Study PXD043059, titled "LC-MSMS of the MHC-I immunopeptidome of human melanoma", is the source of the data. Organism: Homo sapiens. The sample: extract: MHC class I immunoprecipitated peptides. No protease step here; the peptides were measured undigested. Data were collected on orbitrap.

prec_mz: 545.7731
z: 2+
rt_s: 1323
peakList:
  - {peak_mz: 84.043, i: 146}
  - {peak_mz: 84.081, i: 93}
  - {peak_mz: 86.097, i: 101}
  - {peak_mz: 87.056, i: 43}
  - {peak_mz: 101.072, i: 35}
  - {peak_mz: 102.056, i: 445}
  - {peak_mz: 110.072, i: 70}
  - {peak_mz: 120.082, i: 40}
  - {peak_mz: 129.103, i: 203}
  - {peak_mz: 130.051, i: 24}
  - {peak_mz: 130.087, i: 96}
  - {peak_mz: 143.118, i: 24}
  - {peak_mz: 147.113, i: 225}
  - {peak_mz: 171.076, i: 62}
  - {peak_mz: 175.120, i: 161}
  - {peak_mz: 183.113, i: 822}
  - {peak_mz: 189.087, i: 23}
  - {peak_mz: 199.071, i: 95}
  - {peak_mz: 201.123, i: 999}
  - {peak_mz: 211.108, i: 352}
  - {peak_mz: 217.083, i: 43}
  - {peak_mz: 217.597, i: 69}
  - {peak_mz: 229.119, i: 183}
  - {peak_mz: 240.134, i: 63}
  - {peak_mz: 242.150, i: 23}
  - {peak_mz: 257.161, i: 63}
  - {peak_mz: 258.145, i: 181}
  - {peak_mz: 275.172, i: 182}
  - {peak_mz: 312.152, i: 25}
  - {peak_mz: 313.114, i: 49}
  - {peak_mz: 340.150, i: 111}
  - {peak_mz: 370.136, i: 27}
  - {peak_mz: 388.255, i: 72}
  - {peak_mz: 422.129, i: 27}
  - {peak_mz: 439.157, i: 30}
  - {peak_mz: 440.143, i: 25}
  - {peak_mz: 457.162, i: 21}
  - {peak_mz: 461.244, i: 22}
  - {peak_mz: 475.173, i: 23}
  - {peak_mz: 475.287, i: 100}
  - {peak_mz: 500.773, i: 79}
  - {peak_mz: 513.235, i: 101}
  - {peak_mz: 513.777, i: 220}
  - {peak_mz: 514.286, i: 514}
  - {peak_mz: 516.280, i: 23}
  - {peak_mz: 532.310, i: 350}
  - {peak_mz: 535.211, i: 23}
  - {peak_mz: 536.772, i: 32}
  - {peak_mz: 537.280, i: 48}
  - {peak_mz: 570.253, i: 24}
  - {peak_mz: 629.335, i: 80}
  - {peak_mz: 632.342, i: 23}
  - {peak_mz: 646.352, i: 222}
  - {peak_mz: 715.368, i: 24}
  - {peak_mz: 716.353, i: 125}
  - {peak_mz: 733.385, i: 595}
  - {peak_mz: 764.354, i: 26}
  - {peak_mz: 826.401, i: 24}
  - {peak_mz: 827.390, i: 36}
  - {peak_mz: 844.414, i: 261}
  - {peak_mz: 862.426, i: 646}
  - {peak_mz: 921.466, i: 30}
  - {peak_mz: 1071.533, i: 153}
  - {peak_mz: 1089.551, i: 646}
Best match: EVESNGSLQK [near certain, 99%]
Elemental formula: C44H75N13O19
Monoisotopic mass: 1089.5302 Da
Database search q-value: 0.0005
Protein: Calpain-2 catalytic subunit (CAPN2, P17655)
Residues the ladder does not order: E1-V2
Peak assignments: 201.123 = a2, 862.426 = y8, 733.385 = y7, 102.056 = a1, 211.108 = b2-H2O, 532.310 = y5, 844.414 = y8-H2O, 147.113 = y1, 646.352 = y6, 129.103 = y1-H2O, 229.119 = b2, 275.172 = y2, 258.145 = y2-NH3, 84.043 = immonium E-H2O, 716.353 = y7-NH3, 340.150 = b3-H2O, 86.097 = immonium L/I, 475.287 = y4, 130.087 = y1-NH3, 199.071 = int. ES-H2O, 84.081 = immonium K-NH3, 388.255 = y3, 257.161 = y2-H2O, 217.083 = int. ES, 87.056 = immonium N, 101.072 = immonium Q, 536.772 = prec-H2O²⁺, 715.368 = y7-H2O, 242.150 = int. LQ, 189.087 = int. ES-CO